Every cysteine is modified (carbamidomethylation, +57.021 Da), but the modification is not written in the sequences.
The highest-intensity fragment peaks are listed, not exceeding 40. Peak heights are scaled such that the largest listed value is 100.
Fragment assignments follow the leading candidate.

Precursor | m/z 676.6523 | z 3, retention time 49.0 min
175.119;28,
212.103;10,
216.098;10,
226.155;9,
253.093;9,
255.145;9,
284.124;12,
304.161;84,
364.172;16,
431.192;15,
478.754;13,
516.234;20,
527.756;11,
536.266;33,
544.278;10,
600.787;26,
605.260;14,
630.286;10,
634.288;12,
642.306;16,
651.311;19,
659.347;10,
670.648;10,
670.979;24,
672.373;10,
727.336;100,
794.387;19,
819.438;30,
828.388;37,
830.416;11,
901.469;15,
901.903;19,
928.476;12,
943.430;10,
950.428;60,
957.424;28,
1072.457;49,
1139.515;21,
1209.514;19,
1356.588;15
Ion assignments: 175.119 [y1]; 304.161 [y2]; 630.286 [y5]; 727.336 [y6]; 364.172 [y6^2]; 828.388 [y7]; 957.424 [y8]; 1072.457 [y9]; 1209.514 [y10]; 605.260 [y10^2]; 1356.588 [y11]; 901.903 [y15^2]; 950.428 [y16^2]; 226.155 [b2]; 672.373 [b6]; 819.438 [b7]; 478.754 [b8^2]; 536.266 [b9^2]; 600.787 [b10^2]; 651.311 [b11^2]; 527.756 [b9-NH3^2]; 642.306 [b11-H2O^2]; 670.648 [p-H2O^3]; 670.979 [p-NH3^3]; 212.103 [int PN]; 253.093 [int HD]; 284.124 [int PGE]; 431.192 [int PGEF]; 544.278 [int PGEFI]
Top candidate: KPGEFIFHDETPNPDER
Estimated confidence: firm
Next best: -
Modifications: none | Theoretical neutral mass: 2026.9385 Da | Mass error: -1.7 ppm | Intensity explained: 83% | Bond coverage: 11 of 16 | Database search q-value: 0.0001 | Order not shown by the fragments: G3-I6, N13-D15

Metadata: Source organism: Methylocystis hydrogenophila. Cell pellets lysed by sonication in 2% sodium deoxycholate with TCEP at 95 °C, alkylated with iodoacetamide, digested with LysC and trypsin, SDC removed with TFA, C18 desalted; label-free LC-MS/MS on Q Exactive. Peptides were produced with trypsin as the protease. The measurements were made on Q Exactive.